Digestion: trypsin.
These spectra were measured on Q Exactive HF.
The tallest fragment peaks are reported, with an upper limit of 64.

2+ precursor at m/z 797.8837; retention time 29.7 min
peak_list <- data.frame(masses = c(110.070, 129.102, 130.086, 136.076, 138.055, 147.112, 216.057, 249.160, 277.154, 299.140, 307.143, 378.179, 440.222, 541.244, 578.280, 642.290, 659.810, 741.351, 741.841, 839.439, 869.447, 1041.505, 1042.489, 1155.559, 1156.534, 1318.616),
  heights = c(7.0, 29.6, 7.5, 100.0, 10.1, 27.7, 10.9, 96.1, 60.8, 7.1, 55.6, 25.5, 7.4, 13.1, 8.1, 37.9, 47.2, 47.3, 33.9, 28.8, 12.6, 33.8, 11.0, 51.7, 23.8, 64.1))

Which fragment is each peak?
y1-H2O = 129.102, y1-NH3 = 130.086, imm Y = 136.076, y1 = 147.112, a2 = 249.160, b2 = 277.154, y2 = 307.143, y3 = 378.179, b3 = 440.222, y4 = 541.244, y10^2 = 578.280, y5 = 642.290, y11^2 = 659.810, y6 = 741.351, y7 = 869.447, y9 = 1041.505, y10 = 1155.559, y11 = 1318.616

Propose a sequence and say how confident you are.
IYYNGDKVTYAC[+57.0215]K (near certain, 99%)